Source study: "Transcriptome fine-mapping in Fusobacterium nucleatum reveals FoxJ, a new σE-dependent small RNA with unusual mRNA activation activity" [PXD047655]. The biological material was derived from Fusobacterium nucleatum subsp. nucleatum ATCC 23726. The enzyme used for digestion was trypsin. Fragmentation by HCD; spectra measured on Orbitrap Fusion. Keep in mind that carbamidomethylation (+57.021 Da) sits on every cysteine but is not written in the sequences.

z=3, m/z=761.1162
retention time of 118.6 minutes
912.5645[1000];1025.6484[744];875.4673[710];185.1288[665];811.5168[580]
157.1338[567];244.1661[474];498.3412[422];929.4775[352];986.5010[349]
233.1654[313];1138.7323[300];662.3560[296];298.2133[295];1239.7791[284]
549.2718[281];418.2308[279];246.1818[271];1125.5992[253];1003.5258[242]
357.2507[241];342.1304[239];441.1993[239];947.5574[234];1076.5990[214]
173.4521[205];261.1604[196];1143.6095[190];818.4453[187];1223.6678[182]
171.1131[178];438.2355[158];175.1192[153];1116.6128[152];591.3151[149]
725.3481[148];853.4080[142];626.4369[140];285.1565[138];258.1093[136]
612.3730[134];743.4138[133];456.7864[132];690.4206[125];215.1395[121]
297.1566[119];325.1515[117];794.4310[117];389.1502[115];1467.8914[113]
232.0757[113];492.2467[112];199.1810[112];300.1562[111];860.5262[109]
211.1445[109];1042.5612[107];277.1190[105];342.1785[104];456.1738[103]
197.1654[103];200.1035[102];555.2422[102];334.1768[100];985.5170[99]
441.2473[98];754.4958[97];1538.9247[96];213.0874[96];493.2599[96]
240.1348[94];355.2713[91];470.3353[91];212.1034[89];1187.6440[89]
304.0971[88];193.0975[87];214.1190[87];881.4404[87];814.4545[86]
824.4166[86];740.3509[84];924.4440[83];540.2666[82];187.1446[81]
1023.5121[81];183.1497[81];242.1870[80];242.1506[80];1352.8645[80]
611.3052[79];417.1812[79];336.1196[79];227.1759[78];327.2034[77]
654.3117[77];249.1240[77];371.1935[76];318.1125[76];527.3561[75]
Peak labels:
mz,ion
175.1192,y1
498.3412,y4
626.4369,y5
754.4958,y6
811.5168,y7
912.5645,y8
456.7864,y8²⁺
1025.6484,y9
1138.7323,y10
1239.7791,y11
1352.8645,y12
1467.8914,y13
1538.9247,y14
242.1870,b2
355.2713,b3
612.3730,b6
743.4138,b7
814.4545,b8
929.4775,b9
1042.5612,b10
1143.6095,b11
1125.5992,b11-H2O
258.1093,internal-DAA
300.1562,internal-IDA
318.1125,internal-MAD
371.1935,internal-IDAA
389.1502,internal-DAAM
Best match: KLIDAAMADLTIITGQKPLLR - 0.99
Modifications: none | Chemical formula: C102H181N27O29S | Precursor mass error: +1.2 ppm | Matched intensity: 34% | Bond coverage: 15 of 20 | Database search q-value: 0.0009 | From protein: Large ribosomal subunit protein uL5 (rplE, Q8RIG8) | Species: Fusobacterium nucleatum | Observed mass: 2280.327 Da | Order taken from the database: K1-L2, D4-A6, P18-L20